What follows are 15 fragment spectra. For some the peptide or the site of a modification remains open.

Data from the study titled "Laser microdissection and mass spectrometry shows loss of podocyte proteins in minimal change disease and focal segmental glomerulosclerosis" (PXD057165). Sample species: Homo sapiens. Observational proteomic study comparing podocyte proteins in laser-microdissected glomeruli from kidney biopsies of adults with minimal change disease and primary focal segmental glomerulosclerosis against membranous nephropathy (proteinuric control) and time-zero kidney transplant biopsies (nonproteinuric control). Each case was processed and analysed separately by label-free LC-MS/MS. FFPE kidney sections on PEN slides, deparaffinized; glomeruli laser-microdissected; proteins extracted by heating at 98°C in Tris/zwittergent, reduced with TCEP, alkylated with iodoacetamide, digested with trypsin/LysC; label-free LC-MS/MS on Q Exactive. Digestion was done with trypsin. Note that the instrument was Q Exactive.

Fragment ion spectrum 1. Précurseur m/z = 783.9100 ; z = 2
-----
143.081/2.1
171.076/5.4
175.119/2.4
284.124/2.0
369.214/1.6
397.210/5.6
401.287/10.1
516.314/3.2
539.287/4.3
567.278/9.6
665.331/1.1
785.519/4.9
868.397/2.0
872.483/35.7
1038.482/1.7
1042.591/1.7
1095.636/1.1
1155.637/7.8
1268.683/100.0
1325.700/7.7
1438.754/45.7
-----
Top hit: GAP(ox)GP(ox)P(ox)GLP(ox)GSVDLLR
Confidence: moderate, 75%
Annotated peaks: 175.12 y1, 401.29 y3, 516.31 y4, 872.48 y8, 1042.59 y10, 1155.64 y11, 1268.68 y12, 1325.70 y13, 1438.75 y14, 143.08 internal-P(ox)G-CO, 171.08 internal-P(ox)G, 284.12 internal-P(ox)GP(ox), 397.21 internal-P(ox)P(ox)GL, 567.28 internal-P(ox)GP(ox)P(ox)GL

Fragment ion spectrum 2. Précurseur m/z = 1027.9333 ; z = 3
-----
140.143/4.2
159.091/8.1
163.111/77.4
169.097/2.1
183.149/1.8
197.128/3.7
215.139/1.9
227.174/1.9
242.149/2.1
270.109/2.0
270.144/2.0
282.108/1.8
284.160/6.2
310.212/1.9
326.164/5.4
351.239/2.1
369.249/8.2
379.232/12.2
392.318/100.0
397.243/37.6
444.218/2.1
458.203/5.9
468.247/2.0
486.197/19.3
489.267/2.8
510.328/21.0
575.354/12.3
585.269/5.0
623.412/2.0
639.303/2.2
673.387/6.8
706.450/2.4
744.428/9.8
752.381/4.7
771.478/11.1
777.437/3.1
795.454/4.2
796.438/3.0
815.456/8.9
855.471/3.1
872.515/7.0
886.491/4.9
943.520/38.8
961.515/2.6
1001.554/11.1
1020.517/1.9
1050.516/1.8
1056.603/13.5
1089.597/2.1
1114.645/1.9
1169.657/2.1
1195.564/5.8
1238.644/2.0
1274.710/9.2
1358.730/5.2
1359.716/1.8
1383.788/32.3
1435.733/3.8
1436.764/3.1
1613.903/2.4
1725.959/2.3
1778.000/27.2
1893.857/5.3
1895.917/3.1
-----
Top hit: (+26)-LGSLLPVLSPTSLPSPLPATLETPVPAFLK
Confidence: weak, 40%
Annotated peaks: 575.35 y5, 771.48 y7, 872.52 y8, 1001.55 y9, 1114.65 y10, 1383.79 y13, 1778.00 y17, 197.13 b2, 284.16 b3, 397.24 b4, 510.33 b5, 706.45 b7, 379.23 b4-H2O, 369.25 a4, 270.14 internal-PAT, 310.21 internal-LPV

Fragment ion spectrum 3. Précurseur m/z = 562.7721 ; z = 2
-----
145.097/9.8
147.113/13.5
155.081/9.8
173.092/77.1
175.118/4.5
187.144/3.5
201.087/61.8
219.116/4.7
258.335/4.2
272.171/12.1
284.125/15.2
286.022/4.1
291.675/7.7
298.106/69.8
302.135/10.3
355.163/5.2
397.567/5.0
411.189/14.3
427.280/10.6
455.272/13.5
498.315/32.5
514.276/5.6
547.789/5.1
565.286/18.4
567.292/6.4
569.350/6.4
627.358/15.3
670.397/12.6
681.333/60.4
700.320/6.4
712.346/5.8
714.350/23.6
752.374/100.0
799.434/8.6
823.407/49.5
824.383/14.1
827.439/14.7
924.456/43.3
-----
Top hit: AETAANRIC(triox)K
Confidence: strong, 85%
Monoisotopic mass: 1123.5292 Da; Precursor error: +0.4 ppm; Order taken from the database: A1-E2
Annotated peaks: 147.11 y1, 298.11 y2, 411.19 y3, 567.29 y4, 681.33 y5, 752.37 y6, 823.41 y7, 924.46 y8, 201.09 b2, 302.14 b3, 714.35 b7, 827.44 b8, 284.13 b3-H2O, 355.16 b4-H2O, 173.09 a2, 455.27 internal-ANRI

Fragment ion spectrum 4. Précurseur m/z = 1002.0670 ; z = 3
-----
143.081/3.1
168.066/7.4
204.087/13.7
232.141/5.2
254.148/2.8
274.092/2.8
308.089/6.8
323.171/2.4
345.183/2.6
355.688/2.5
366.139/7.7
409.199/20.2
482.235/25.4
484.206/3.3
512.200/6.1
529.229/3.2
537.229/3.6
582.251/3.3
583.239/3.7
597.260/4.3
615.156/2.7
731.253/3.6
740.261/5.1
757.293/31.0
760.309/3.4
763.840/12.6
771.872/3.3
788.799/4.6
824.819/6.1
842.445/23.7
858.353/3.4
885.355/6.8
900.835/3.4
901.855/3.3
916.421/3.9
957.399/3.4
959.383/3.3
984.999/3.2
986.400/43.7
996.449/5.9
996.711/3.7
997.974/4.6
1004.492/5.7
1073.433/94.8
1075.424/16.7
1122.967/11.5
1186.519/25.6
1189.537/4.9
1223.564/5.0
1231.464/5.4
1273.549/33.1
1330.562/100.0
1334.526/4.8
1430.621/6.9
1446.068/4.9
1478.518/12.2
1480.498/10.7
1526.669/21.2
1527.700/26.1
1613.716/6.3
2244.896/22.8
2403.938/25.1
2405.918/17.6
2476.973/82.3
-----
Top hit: LGN(deam)NEAC(cam)SSC(cam)HC(cam)SPVGSLSTQC(cam)DSYGR
Confidence: moderate, 70%
Other possibilities: LGNN(deam)EAC(cam)SSC(cam)HC(cam)SPVGSLSTQC(cam)DSYGR [very weak, 25%]
The fragments leave the site open.
From protein: Laminin subunit gamma-1 (LAMC1, P11047); Protein's organism: Homo sapiens
Annotated peaks, taking the likeliest candidate: 232.14 y2, 482.24 y4, 597.26 y5, 757.29 y6, 885.36 y7, 986.40 y8, 1073.43 y9, 537.23 y9(2+), 1186.52 y10, 1273.55 y11, 1330.56 y12, 1526.67 y14, 763.84 y14(2+), 1613.72 y15, 2244.90 y20, 1122.97 y20(2+), 1446.07 y26(2+), 529.23 b5, 1231.46 b11, 1478.52 b13, 740.26 y6-NH3, 512.20 b5-NH3, 582.25 b6-H2O, 583.24 b6-NH3, 731.25 b13-NH3(2+), 900.84 b17-H2O(2+), 957.40 b18-H2O(2+), 254.15 internal-PVG

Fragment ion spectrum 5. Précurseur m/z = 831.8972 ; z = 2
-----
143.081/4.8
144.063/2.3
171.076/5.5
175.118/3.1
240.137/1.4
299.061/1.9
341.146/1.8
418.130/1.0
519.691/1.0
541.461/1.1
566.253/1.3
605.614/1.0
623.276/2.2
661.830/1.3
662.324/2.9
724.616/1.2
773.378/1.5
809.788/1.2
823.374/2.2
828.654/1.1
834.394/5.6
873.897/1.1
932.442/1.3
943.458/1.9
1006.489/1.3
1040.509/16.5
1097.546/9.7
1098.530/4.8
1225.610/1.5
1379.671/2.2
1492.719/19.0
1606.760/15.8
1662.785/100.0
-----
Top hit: GP(ox)P(ox)GPQGPP(ox)GPP(ox)GPSFR
Confidence: weak, 60%
Annotated peaks: 175.12 y1, 943.46 y9, 1040.51 y10, 1097.55 y11, 1225.61 y12, 661.83 y13(2+), 1379.67 y14, 1492.72 y15, 171.08 b2, 341.15 b4, 566.25 b6, 623.28 b7, 143.08 a2, 823.37 precursor-NH3(2+), 1662.79 precursor

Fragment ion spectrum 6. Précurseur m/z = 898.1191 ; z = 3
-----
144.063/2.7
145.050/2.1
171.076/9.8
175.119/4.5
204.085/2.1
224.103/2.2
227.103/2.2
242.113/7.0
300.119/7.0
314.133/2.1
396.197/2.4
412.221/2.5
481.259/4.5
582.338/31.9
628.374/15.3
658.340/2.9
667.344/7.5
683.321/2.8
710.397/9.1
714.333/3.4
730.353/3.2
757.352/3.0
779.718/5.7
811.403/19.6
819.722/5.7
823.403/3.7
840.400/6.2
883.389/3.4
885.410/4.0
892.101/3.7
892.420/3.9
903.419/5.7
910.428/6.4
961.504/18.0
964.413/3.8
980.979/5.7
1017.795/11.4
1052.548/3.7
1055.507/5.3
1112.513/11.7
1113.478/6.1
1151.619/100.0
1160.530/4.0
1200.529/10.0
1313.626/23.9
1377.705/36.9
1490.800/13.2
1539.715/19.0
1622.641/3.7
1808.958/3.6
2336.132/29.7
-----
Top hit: GPSLGEDTKEADLPEPSEKQPAAAPR isolated at M+2
Confidence: strong, 90%
Monoisotopic mass: 2689.3195 Da; From protein: Microtubule-associated protein tau (MAPT, P10636); Protein's organism: Homo sapiens; Order taken from the database: G1-S3, E6-D12, P14-E15, P16-K19, P21-P25
Annotated peaks: 175.12 y1, 582.34 y6, 710.40 y7, 1151.62 y11, 1377.71 y13, 1490.80 y14, 2336.13 y22, 242.11 b3, 412.22 b5, 1200.53 b12, 1313.63 b13, 1539.72 b15, 224.10 b3-H2O, 227.10 internal-PE, 314.13 internal-EPS, 667.34 internal-PSEKQP

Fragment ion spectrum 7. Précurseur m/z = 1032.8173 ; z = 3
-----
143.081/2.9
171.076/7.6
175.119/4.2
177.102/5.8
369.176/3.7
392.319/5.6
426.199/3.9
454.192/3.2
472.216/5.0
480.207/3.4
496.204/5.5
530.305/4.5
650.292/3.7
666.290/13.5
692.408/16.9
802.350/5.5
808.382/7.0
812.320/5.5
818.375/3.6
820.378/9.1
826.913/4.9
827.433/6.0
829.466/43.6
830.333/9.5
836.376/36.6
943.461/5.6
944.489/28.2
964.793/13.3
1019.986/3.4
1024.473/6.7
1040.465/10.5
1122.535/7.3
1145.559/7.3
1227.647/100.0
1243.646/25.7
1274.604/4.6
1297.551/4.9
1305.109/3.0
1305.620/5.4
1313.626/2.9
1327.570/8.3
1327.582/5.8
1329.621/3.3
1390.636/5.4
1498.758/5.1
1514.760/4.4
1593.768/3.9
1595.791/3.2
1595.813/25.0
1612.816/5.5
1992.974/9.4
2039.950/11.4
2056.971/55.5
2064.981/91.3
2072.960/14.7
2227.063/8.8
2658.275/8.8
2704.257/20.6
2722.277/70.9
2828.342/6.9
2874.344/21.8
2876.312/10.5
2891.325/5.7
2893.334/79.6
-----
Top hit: GFP(ox)GP(ox)P(ox)GPDGLP(ox)GSM(ox)GPP(ox)GTPSVDHGFLVTR
Confidence: very weak, 35%
Annotated peaks: 175.12 y1, 692.41 y6, 829.47 y7, 944.49 y8, 1227.65 y11, 1498.76 y14, 1595.81 y15, 826.91 y16(2+), 2056.97 y20, 2227.06 y22, 1305.11 y26(2+), 2722.28 y27, 1040.47 b11, 1297.55 b14, 1992.97 y20-CH4SO, 2039.95 y20-NH3, 1019.99 y20-H2O(2+), 2658.28 y27-CH4SO, 2704.26 y27-H2O, 2828.34 y29-CH4SO, 2874.34 y29-H2O, 177.10 a2, 143.08 internal-P(ox)G-CO, 171.08 internal-P(ox)G, 369.18 internal-PP(ox)GT, 454.19 internal-P(ox)GP(ox)P(ox)G, 496.20 internal-P(ox)P(ox)GPD, 1305.62 y26(2+) iso1

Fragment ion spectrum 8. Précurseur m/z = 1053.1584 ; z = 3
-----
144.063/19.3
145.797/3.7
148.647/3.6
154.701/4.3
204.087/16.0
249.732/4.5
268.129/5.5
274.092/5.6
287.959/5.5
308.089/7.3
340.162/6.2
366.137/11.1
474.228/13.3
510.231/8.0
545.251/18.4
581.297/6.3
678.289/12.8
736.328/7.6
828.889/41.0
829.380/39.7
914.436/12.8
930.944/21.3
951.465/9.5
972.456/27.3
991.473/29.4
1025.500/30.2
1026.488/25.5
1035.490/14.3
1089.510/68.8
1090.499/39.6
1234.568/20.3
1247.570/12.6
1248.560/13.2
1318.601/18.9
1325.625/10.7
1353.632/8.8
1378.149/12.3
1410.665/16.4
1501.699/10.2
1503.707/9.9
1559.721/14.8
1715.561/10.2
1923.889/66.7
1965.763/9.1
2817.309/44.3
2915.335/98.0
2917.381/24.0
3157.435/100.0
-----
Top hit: GGAGPP(ox)GPEGGKGAAGPP(ox)GPP(ox)GAAGTP(ox)GLQGM(ox)P(ox)GER
Confidence: very weak, 35%
Annotated peaks: 474.23 y4, 678.29 y6, 1089.51 y10, 545.25 y10(2+), 1247.57 y12, 1318.60 y13, 1559.72 y16, 828.89 y17(2+), 1923.89 y20, 1026.49 y22(2+), 1090.50 y24(2+), 2915.34 y32, 991.47 y33(3+), 340.16 b5, 510.23 b7, 736.33 b9, 1035.49 b13, 1234.57 b16, 1501.70 b19, 1025.50 y10-CH4SO, 268.13 internal-GPP(ox)

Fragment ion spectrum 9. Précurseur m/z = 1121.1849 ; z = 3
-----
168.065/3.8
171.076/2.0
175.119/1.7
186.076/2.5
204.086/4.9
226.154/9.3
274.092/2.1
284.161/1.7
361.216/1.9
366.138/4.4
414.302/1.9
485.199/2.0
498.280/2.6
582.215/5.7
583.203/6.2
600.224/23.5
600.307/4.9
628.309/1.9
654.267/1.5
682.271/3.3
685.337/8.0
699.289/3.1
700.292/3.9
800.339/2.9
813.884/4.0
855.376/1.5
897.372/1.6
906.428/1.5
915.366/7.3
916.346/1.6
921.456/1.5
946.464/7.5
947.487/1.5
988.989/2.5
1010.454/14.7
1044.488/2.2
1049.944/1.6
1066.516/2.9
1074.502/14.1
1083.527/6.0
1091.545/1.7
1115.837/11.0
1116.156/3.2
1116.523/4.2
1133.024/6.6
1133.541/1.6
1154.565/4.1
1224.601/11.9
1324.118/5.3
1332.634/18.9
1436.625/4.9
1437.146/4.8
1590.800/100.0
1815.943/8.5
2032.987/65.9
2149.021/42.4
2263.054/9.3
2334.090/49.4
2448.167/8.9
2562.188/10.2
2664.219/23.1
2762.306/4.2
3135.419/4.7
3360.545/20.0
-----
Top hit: VGDKLPEC(cam)EADDGC(cam)PKPPEIAHGYVEHSVR
Confidence: strong, 90%
Monoisotopic mass: 3360.5503 Da; Precursor error: -5.2 ppm; From protein: Haptoglobin (HP, P00738); Protein's organism: Homo sapiens; Order taken from the database: V1-E9, G13-C14, P15-K16, P17-I20, G23-E26, S28-V29
Annotated peaks: 175.12 y1, 361.22 y3, 498.28 y4, 946.46 y8, 1083.53 y9, 1154.57 y10, 1590.80 y14, 1815.94 y16, 2032.99 y18, 1074.50 y19(2+), 2263.05 y20, 2334.09 y21, 1066.52 y9-NH3, 1010.45 b9-H2O, 226.15 internal-PK

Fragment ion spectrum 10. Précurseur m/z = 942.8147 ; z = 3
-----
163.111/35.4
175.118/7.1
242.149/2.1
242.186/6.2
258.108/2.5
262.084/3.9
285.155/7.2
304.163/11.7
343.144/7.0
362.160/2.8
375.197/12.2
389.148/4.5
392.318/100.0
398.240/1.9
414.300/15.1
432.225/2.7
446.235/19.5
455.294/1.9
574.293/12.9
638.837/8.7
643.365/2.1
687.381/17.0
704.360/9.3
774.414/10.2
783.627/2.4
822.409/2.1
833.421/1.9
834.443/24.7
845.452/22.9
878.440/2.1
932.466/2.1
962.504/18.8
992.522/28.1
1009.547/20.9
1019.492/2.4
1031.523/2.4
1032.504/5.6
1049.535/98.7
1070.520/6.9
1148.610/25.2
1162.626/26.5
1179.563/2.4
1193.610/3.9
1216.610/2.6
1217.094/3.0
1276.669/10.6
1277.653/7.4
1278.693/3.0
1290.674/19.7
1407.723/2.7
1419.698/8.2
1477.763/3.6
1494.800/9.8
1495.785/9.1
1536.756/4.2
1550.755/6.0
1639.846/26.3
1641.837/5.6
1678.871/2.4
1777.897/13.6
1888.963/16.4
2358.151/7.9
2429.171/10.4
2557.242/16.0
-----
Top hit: KIQASTMAFK(ac)QMEQISQFLQAAER
Confidence: strong, 90%
Monoisotopic mass: 2825.4204 Da; Precursor error: +0.7 ppm; From protein: Transgelin-2 (TAGLN2, P37802); Protein's organism: Homo sapiens; Order taken from the database: K1-I2, Q3-K10
Annotated peaks: 175.12 y1, 304.16 y2, 375.20 y3, 446.24 y4, 574.29 y5, 687.38 y6, 834.44 y7, 962.50 y8, 1049.54 y9, 1162.63 y10, 1290.67 y11, 1550.76 y13, 242.19 b2, 1148.61 b10, 1276.67 b11, 638.84 b11(2+), 1407.72 b12, 704.36 b12(2+), 1536.76 b13, 1777.90 b15, 1070.52 b18(2+), 1031.52 y9-H2O, 1032.50 y9-NH3, 242.15 internal-IQ, 258.11 internal-EQ, 389.15 internal-QME

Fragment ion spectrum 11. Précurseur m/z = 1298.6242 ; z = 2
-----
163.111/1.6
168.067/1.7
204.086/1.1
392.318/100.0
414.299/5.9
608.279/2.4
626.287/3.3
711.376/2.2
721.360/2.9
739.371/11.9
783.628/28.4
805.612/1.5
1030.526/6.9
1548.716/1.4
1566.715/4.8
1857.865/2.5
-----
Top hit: HSQTTAIPSC(cam)PEGTVPLYSGFSFL
Confidence: weak, 60%
Annotated peaks: 1030.53 y9, 1857.87 y17, 626.29 b6, 739.37 b7, 1566.72 b15, 608.28 b6-H2O, 721.36 b7-H2O, 1548.72 b15-H2O, 711.38 a7

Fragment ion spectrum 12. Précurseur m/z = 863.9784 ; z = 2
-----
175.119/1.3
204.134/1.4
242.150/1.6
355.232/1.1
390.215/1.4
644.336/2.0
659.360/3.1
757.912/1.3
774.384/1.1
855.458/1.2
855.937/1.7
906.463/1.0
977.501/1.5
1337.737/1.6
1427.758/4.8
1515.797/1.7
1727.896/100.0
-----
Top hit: VLSPADK(ac)TNVKAAWGK
Confidence: very weak, 20%
Other possibilities: VLSPADKTNVK(ac)AAWGK [very weak, 20%]
The fragments leave the site open.
Annotated peaks, taking the likeliest candidate: 204.13 y2, 390.22 y3, 1427.76 y13, 757.91 y14(2+), 1337.74 b13, 855.46 precursor-NH3(2+)

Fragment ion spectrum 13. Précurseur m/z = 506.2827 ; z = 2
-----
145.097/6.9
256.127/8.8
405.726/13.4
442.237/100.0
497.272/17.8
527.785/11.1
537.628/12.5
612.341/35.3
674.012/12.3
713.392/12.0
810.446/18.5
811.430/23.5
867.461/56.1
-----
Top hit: unassigned

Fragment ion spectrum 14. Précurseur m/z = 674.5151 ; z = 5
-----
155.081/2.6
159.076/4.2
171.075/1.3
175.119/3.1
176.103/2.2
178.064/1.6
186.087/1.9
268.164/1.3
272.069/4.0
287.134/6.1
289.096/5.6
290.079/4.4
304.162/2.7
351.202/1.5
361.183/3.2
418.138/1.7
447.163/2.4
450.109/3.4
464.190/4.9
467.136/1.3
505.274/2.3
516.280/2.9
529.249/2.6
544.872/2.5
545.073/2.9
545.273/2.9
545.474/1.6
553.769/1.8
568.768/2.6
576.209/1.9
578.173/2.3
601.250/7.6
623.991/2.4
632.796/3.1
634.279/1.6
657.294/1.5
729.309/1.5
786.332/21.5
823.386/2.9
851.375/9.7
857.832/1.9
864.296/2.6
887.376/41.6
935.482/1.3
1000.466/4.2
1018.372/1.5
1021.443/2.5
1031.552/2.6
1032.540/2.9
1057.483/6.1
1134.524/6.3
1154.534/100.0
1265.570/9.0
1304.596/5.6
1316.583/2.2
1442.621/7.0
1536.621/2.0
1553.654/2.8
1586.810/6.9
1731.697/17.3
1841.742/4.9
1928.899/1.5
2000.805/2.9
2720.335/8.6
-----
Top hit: unidentified

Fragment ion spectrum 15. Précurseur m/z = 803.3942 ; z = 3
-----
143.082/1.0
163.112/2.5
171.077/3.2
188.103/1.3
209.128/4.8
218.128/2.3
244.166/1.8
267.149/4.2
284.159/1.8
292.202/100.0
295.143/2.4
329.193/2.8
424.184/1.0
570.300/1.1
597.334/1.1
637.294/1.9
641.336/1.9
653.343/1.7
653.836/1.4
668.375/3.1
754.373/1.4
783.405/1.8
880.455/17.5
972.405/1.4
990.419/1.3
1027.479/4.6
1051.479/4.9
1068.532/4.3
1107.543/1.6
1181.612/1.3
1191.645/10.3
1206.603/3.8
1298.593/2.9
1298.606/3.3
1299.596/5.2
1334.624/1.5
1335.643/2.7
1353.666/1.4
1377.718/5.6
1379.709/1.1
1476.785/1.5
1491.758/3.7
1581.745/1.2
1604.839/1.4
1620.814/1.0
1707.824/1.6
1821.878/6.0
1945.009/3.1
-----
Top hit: ASNLLDC(cam)GARQEKLAFQEDSR
Confidence: very weak, 25%
Other possibilities: LQQLEEDFYELVEPAEVAER isolated at M+1 [very weak, 20%]
The evidence is split between these peptides.
Annotated peaks, taking the likeliest candidate: 1068.53 y18(2+), 1298.59 b12-NH3